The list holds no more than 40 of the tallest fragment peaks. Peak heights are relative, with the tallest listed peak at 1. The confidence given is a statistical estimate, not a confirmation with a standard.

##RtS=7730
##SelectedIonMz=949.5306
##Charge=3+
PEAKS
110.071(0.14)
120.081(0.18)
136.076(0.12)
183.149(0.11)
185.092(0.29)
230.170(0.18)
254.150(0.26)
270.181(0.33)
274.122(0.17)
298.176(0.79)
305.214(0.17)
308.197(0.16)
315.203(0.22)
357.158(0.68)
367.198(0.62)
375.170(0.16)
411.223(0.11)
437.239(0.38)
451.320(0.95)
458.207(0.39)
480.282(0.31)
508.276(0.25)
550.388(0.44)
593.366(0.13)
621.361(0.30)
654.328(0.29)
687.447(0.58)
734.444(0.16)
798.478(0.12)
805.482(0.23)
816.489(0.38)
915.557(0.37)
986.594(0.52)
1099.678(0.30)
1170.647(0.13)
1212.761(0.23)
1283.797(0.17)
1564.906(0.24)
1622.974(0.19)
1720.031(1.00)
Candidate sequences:
1. (ac)-AALC(cam)LTVNAGNPPLEALLAVEHVK(tmtpro) (prob. 99%)
PTMs: acetylation on the N-terminus, carbamidomethylation on C4 and a TMTpro tag on K24
Elemental formula: C121[13C]7H213N31[15N]2O37S
Calculated mass: 2845.5696 Da
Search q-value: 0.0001
Source protein: Bifunctional glutamate/proline--tRNA ligase (Eprs1, Q8CGC7)
Species: Mus musculus
Precursor neutral mass: 2845.570 Da
Identified fragments: 110.071 (Imm-H); 185.092 (b2); 270.181 (a3); 274.122 (int LC(cam)); 298.176 (b3); 305.214 (intact tag); 308.197 (int PPL); 357.158 (int C(cam)LT-H2O); 375.170 (int C(cam)LT); 411.223 (int PLEA); 437.239 (int PPLE); 451.320 (y1); 458.207 (b4); 508.276 (int PPLEA); 550.388 (y2); 621.361 (int PPLEAL); 654.328 (b6-H2O); 687.447 (y3); 798.478 (y4-H2O); 816.489 (y4); 915.557 (y5); 986.594 (y6); 1099.678 (y7); 1212.761 (y8); 1283.797 (y9); 1622.974 (y12); 1720.031 (y13)

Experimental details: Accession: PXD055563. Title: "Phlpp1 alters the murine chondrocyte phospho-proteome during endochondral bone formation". The origin of the sample is Mus musculus. Recorded for this sample: material: chondrocytes; extract: total protein (unenriched); fraction: 07. The proteins had been digested by trypsin. The measurements were made on Orbitrap Fusion Lumos.